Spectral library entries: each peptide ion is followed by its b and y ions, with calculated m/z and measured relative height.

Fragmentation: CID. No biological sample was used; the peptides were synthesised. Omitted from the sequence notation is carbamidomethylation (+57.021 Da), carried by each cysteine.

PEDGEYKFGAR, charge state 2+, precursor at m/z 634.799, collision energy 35
227.103	15	b2
246.156	2	y2
303.178	16	y3
342.130	36	b3
371.206	6	y6++
399.151	4	b4
450.246	57	y4
464.238	25	y8++
512.225	4	b9++
521.751	100	y9++
528.194	22	b5
578.341	32	y5
586.273	33	y10++
691.257	12	b6
741.404	63	y6
819.352	16	b7
870.447	9	y7
927.468	63	y8
966.420	7	b8
1023.442	2	b9
1042.495	71	y9
1094.479	7	b10
1171.538	11	y10

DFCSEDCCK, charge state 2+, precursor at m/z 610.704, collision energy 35
263.103	16	b2
307.143	6	y2
423.133	35	b3
467.174	15	y3
479.657	100	y7++
510.165	5	b4
553.191	9	y8++
582.201	32	y4
639.208	7	b5
711.244	23	y5
754.235	8	b6
798.276	91	y6
914.266	4	b7
958.306	56	y7
1074.296	7	b8

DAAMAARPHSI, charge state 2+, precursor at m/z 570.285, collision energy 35
187.071	20	b2
219.134	6	y2
258.108	47	b3
340.696	1	y6++
344.166	4	b7++
356.193	2	y3
376.214	5	y7++
389.149	14	b4
441.734	59	y8++
453.246	42	y4
460.186	17	b5
461.222	51	b9++
477.253	41	y9++
504.738	80	b10++
512.771	32	y10++
531.223	11	b6
609.347	31	y5
680.384	73	y6
687.324	85	b7
751.421	100	y7
784.377	4	b8
882.461	36	y8
921.436	19	b9
953.499	7	y9